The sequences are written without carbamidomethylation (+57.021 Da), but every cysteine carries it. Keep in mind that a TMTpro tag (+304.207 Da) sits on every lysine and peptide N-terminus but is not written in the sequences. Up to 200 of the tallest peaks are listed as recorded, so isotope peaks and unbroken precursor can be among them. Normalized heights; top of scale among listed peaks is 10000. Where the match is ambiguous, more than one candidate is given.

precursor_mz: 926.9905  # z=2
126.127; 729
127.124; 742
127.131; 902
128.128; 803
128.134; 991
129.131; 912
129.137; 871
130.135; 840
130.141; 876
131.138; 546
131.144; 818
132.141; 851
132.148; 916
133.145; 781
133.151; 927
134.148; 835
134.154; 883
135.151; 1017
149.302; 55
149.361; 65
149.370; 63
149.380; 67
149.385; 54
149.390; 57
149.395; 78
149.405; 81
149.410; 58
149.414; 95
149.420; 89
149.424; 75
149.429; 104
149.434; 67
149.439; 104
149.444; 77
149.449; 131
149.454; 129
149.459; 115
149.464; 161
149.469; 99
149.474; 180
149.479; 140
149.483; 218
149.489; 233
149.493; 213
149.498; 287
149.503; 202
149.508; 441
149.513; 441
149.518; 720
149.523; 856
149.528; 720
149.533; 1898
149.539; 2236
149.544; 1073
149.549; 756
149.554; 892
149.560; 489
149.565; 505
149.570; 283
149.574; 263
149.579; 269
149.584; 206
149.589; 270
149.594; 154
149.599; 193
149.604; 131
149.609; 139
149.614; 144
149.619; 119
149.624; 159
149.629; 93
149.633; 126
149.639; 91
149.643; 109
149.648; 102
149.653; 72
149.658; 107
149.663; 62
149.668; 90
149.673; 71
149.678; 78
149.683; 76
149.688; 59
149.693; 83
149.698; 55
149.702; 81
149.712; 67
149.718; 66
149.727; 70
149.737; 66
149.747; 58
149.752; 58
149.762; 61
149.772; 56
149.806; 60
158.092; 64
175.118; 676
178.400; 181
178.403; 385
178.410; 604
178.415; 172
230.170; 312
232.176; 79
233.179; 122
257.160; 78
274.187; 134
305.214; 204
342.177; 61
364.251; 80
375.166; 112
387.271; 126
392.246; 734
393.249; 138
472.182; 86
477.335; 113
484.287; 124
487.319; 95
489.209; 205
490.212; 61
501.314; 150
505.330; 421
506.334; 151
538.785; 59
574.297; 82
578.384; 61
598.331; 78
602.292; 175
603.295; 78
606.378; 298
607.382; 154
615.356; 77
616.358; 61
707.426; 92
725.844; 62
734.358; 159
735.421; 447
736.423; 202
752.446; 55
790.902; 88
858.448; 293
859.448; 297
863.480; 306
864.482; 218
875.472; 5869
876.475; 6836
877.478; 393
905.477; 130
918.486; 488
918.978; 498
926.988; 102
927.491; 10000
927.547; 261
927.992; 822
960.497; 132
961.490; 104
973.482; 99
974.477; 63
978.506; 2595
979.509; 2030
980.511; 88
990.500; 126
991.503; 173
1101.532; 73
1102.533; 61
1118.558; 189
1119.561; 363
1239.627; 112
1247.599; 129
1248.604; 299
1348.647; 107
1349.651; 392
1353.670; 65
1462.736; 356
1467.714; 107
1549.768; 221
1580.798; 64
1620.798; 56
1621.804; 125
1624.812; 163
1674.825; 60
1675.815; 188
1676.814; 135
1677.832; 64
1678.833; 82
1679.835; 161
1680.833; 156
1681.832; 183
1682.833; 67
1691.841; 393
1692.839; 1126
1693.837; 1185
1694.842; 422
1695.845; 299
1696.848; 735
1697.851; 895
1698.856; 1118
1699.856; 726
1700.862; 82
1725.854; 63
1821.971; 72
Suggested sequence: SLTEQDPYNNIVR (high)
Mods: only the fixed ones
Elemental formula: C74[13C]7H130N20[15N]2O27
Theoretical neutral mass: 1851.9651 Da
Bond coverage: 11 of 12
Protein: Methylmalonyl-CoA mutase, mitochondrial (MMUT, P22033)
Species: Homo sapiens
Measured neutral mass: 1851.966 Da
Ion assignments: 126.13 = reporter ion | 127.12 = reporter ion | 127.13 = reporter ion | 128.13 = reporter ion | 128.13 = reporter ion | 129.13 = reporter ion | 129.14 = reporter ion | 130.14 = reporter ion | 130.14 = reporter ion | 131.14 = reporter ion | 131.14 = reporter ion | 132.14 = reporter ion | 132.15 = reporter ion | 133.15 = reporter ion | 133.15 = reporter ion | 134.15 = reporter ion | 134.15 = reporter ion | 135.15 = reporter ion | 158.09 = y1-NH3+ | 175.12 = y1+ | 257.16 = y2-NH3+ | 274.19 = y2+ | 305.21 = cleaved tag | 342.18 = int NNI | 364.25 = a1+ | 375.17 = int PYN | 387.27 = y3+ | 392.25 = b1+ | 393.25 = b1+ isotope | 477.34 = a2+ | 484.29 = y4-NH3+ | 487.32 = b2-H2O+ | 489.21 = int PYNN | 490.21 = int PYNN isotope | 501.31 = y4+ | 505.33 = b2+ | 506.33 = b2+ isotope | 578.38 = a3+ | 598.33 = y5-NH3+ | 602.29 = int PYNNI | 603.30 = int PYNNI isotope | 606.38 = b3+ | 607.38 = b3+ isotope | 615.36 = y5+ | 616.36 = y5+ isotope | 707.43 = a4+ | 735.42 = b4+ | 736.42 = b4+ isotope | 858.45 = y7-NH3+ | 859.45 = y7-NH3+ isotope | 863.48 = b5+ | 864.48 = b5+ isotope | 875.47 = y7+ | 926.99 = prec++ | 960.50 = b6-H2O+ | 973.48 = y8-NH3+ | 974.48 = y8-NH3+ isotope | 978.51 = b6+ | 979.51 = b6+ isotope | 980.51 = b6+ 2nd isotope | 990.50 = y8+ | 1101.53 = y9-NH3+ | 1102.53 = y9-NH3+ isotope | 1118.56 = y9+ | 1247.60 = y10+ | 1348.65 = y11+

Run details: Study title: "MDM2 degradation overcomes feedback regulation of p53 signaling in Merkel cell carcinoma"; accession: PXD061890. Organism of origin: Homo sapiens. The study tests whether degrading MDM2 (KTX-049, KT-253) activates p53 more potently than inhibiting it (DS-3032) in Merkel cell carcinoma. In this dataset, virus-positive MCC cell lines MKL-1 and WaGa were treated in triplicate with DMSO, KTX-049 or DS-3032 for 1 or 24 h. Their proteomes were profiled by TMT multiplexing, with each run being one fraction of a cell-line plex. Digestion was done with trypsin. Instrument = Orbitrap Fusion Lumos; fragmentation = HCD.